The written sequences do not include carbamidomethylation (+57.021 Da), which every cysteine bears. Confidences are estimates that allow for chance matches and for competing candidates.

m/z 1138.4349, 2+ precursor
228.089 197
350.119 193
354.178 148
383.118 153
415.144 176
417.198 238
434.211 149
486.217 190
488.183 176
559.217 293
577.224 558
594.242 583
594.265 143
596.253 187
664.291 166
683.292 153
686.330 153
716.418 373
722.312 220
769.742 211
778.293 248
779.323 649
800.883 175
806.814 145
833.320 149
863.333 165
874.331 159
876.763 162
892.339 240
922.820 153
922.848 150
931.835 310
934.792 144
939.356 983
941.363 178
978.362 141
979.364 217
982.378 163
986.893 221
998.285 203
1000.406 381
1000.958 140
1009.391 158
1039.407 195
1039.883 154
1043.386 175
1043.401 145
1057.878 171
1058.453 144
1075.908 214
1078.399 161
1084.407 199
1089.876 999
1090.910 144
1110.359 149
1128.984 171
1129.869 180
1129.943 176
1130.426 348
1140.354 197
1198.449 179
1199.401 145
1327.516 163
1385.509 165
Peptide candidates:
1. SSEICSNNGECVCGQCVCR | 99%
Error: +0.4 ppm; Matched intensity: 37%; Bonds covered: 13 of 18; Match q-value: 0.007; Protein match: Integrin beta-1 (ITGB1, P05556); Neutral mass: 2274.855 Da; Order not shown by the fragments: S1-E3, C11-V12, V17-R19
Annotated peaks: 939.36 y7; 779.32 y6; 594.24 y4; 577.22 b5; 559.22 b5-H2O; 778.29 b7; 892.34 b8; 417.20 b4; 986.89 y16++; 722.31 y5; 1198.45 y9; 1129.94 precursor-NH3++; 1327.52 y10; 1078.40 b10; 874.33 b8-H2O; 434.21 y3; 806.81 y13++; 978.36 y16-NH3++

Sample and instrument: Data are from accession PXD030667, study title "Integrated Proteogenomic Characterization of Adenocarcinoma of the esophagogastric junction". Species of origin: Homo sapiens. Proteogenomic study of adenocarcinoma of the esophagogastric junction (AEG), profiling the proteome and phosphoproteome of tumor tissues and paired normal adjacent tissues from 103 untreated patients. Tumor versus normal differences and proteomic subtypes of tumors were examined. The peptides result from digestion with trypsin. Spectrometer: autoflex.